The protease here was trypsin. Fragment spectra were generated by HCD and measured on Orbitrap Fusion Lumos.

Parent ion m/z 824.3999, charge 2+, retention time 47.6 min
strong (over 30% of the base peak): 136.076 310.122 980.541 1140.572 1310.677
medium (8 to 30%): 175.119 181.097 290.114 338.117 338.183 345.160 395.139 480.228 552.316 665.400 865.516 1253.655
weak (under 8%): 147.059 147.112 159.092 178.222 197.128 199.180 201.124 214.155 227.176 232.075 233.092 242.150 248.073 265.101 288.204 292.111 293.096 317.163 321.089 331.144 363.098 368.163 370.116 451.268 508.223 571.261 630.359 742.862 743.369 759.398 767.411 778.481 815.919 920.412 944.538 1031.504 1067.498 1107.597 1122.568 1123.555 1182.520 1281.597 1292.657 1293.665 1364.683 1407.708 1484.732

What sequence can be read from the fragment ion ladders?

The precursor is at m/z 824.3999, its charge is 2+, and its neutral mass is 1646.785 Da.

y series (read from the C-terminus; start 19.018, water plus a proton):
y1 175.119: +156.101 = R
y2 338.183: +163.064 = Y
y3 451.268: +113.085 = L/I
y4 552.316: +101.048 = T
y5 665.400: +113.084 = L/I
y6 778.481: +113.081 = L/I
y7 865.516: +87.035 = S
y8 980.541: +115.025 = D
y9 1140.572: +160.031 = C(+57.02)
y10 1253.655: +113.083 = L/I
y11 1310.677: +57.022 = G
y 1484.732: +174.055 = possibly S + S
Delta (MH+ - last y): 163.06 = Y

b series, reading in from the N-terminus, initial value a proton (1.007):
b 338.117: +337.110 = an open gap
b 395.139: +57.022 = G
b 508.223: +113.084 = L/I

That gives Y<gap 174.055>GLC[+57.0215]DSLLTLYR; these steps do not settle the rest. Mass does not tell L from I, so L stands for either.

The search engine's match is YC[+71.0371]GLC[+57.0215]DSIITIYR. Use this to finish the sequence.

Gap 174.055 -> C[+71.0371] (174.046)
Total: 1646.780 Da calculated, 1646.785 Da from the precursor.

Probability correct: 90%
Assignments: y11 (1310.677), y9 (1140.572), a2 (310.122), y8 (980.541), imm. Y (136.076), b3 (395.139), y7 (865.516), y4 (552.316), b2 (338.117), y5 (665.400), y10 (1253.655), y2 (338.183), y1 (175.119), a4 (480.228), internal C[+71.0371]GL (345.160), y6 (778.481), y3 (451.268), internal C[+71.0371]G (232.075), y11-NH3 (1293.665), b4 (508.223), y12 2+ 13C (743.369), y12 2+ (742.862), y12 (1484.732), y9-H2O (1122.568), internal II-CO (199.180), internal II (227.176), y11-H2O (1292.657), internal GLC[+57.0215] (331.144), y9-NH3 (1123.555), internal SI (201.124), internal C[+57.0215]DS (363.098)